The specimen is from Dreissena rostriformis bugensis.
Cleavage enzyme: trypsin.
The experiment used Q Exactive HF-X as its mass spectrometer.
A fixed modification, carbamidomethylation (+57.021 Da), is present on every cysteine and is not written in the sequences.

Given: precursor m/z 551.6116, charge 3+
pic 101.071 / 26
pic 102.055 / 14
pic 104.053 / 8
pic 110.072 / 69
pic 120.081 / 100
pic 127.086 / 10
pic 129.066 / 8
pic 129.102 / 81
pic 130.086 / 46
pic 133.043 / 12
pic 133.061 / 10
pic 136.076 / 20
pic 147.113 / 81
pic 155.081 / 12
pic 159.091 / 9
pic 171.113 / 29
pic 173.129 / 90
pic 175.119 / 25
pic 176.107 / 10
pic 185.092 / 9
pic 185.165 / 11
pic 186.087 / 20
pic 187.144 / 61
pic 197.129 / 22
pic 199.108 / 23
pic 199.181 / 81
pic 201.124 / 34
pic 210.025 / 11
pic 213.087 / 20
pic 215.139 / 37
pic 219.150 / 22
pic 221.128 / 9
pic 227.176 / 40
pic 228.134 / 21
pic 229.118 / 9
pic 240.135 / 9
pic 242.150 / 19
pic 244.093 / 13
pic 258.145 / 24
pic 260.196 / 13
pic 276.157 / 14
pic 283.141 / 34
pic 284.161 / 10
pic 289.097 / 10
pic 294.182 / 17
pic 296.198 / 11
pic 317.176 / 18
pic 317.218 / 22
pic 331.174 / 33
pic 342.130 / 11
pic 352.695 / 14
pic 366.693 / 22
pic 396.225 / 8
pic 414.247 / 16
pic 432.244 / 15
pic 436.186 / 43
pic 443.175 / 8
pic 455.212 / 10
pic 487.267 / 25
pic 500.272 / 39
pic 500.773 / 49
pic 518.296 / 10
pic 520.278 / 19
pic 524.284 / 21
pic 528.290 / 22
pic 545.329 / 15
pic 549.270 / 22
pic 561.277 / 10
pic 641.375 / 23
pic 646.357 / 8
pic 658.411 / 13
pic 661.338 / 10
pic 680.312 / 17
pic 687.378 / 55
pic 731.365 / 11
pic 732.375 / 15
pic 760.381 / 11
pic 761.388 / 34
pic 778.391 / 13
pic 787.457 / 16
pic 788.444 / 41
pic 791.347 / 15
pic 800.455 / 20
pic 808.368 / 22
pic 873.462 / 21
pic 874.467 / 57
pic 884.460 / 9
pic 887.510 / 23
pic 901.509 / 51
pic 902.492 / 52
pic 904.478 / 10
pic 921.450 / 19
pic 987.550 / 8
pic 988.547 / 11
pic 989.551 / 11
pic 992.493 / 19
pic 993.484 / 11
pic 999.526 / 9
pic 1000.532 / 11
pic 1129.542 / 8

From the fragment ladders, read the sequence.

The precursor sits at m/z 551.6116 with charge 3+, so the neutral mass is 1651.813 Da.

y series, reading in from the C-terminus, initial value water plus a proton (19.018):
y1 147.113: +128.095 = K
y2 276.157: +129.044 = E
y3 436.186: +160.029 = C(+57.02)
y4 549.270: +113.084 = L/I
y5 680.312: +131.042 = M
y6 808.368: +128.056 = Q
y7 921.450: +113.082 = L/I
y8 992.493: +71.043 = A
y9 1129.542: +137.049 = H
From: last y ion; to: whole peptide (MH+); difference: 523.28 = an open gap

b ions read from the N-terminal end; the starting point is a proton (1.007):
b2 155.081: +154.074 = a gap that could be G + P
b3 283.141: +128.060 = Q
b4 396.225: +113.084 = L/I
b5 524.284: +128.059 = Q
b6 661.338: +137.054 = H
b7 732.375: +71.037 = A

Together the steps give [154.074]QLQHALQMLCEK, with each open stretch written as its mass. Mass does not tell L from I, so L stands for either.

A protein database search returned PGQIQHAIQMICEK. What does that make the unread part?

PG accounts for the 154.074 gap (calc. 154.074).
The whole peptide comes to 1651.817 Da, against 1651.813 measured.

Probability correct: 99%
Identified fragments: y1 = 147.113 | y1-H2O = 129.102 | imm(H) = 110.072 | y1-NH3 = 130.086 | y3 = 436.186 | b3 = 283.141 | b6++ = 331.174 | imm(Q) = 101.071 | b9++ = 487.267 | y2-H2O = 258.145 | b7++ = 366.693 | y4 = 549.270 | y6 = 808.368 | b5 = 524.284 | y8 = 992.493 | y7 = 921.450 | y5 = 680.312 | y6-NH3 = 791.347 | b7 = 732.375 | imm(E) = 102.055 | y2 = 276.157 | y13++ = 778.391 | b2 = 155.081 | imm(C(cam)) = 133.043 | a2 = 127.086 | b6 = 661.338 | imm(M) = 104.053 | y9 = 1129.542 | b4 = 396.225